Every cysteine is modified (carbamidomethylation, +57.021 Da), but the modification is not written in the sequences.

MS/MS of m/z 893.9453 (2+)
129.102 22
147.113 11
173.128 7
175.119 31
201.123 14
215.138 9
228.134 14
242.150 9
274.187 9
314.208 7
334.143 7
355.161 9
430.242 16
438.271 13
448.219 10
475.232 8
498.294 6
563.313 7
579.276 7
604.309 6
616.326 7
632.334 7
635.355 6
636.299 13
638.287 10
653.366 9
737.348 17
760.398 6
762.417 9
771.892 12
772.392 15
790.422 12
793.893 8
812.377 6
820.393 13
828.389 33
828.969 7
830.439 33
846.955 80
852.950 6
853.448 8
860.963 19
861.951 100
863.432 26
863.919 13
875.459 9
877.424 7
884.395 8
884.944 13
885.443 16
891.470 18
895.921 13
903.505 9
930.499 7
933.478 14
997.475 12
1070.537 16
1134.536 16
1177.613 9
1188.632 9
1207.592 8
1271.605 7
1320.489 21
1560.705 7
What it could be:
1) SLITTHHLM(ox)VYGNER (highly likely)
Modified residues: oxidation on M9
Elemental formula: C77H123N23O24S
Precursor error: -4.0 ppm
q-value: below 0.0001
Species: Homo sapiens
Precursor neutral mass: 1785.876 Da
Explained peaks:
- a2, 173.128
- y1, 175.119
- b2, 201.123
- b3, 314.208
- y4, 475.232
- b5-H2O, 498.294
- b6-H2O, 635.355
- y10^2+, 636.299
- y5, 638.287
- b6, 653.366
- y6, 737.348
- b7, 790.422
- y13^2+, 793.893
- y7-CH4SO, 820.393
- p-CH4SO^2+, 861.951
- y7, 884.395
- p-H2O^2+, 884.944
- p-NH3^2+, 885.443
- b8, 903.505
- y8-CH4SO, 933.478
- y8, 997.475
- y9-CH4SO, 1070.537
- y9, 1134.536
- y10-CH4SO, 1207.592
- y10, 1271.605

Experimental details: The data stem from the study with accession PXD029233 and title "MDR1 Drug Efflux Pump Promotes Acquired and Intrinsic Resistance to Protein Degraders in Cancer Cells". Sample from Homo sapiens. Protein digestion was performed with trypsin. Note that fragmentation was by HCD.